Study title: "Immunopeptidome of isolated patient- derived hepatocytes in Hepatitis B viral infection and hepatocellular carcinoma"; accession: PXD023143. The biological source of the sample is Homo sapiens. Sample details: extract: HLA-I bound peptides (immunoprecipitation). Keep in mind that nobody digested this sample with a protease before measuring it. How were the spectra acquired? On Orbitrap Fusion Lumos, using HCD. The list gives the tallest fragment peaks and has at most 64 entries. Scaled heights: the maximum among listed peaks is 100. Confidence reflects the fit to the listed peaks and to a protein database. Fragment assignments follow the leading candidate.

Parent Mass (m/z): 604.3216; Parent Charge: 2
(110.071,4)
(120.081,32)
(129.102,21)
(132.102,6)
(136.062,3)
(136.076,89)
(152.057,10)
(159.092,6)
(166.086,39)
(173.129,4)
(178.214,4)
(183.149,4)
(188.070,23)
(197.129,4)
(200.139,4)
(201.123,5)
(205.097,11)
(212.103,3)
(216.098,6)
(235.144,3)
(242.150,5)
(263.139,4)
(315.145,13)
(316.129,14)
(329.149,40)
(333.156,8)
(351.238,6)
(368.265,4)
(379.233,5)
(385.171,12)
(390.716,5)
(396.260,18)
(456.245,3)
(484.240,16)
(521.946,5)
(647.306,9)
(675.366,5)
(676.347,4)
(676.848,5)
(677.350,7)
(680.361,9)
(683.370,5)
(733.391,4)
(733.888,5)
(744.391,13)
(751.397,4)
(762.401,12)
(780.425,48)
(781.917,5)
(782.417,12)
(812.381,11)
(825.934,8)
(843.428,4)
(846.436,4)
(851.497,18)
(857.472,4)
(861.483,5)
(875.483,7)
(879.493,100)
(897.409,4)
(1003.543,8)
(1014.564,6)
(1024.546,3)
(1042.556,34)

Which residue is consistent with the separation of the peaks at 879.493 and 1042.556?
They sit 163.063 apart, and that matches tyrosine (Y) (residue mass 163.063).

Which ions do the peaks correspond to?
- y_1, 166.086
- y_2, 329.149
- y_7, 812.381
- b_2, 200.139
- b_4, 396.260
- b_8, 780.425
- b_8++, 390.716
- b_9, 879.493
- b_10, 1042.556
- b_4-NH3, 379.233
- b_9-H2O, 861.483
- b_10-H2O, 1024.546
- a_4, 368.265
- a_9, 851.497
- a_10, 1014.564
- int(PV), 197.129
- int(VY-CO), 235.144
- int(VY), 263.139
- int(PTGE), 385.171
- int(PTGEV), 484.240
- int(PTGEVY), 647.306
- imm. F, 120.081
- imm. Y, 136.076

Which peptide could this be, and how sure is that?
KAPVPTGEVYF (0.99)

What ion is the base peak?
The peak at m/z 879.493 is the ion b_9, which here means the first 9 residues (KAPVPTGEV), charge 1+.